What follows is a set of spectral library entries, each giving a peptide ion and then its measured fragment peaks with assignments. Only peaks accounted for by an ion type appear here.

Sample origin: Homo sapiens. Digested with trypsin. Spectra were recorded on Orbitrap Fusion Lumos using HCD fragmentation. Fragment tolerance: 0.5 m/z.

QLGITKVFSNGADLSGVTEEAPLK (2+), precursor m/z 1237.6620
1588.82 -> 21 b16
1173.76 -> 19 y23^2+
1143.61 -> 28 y11
1127.42 -> 20 b11-H2O
1125.72 -> 19 y11-H2O
1117.22 -> 37 y22^2+
1030.53 -> 24 y10
981.75 -> 20 y19^2+
943.58 -> 29 y9
887.43 -> 19 b8
787.38 -> 37 y7
740.43 -> 39 b7
723.47 -> 42 b7-NH3
722.35 -> 25 b7-H2O
513.31 -> 19 b5
496.22 -> 54 b5-NH3
428.22 -> 36 y4
357.16 -> 100 y3
299.15 -> 24 b3
129.24 -> 36 y1-H2O
ID confidence: 0.99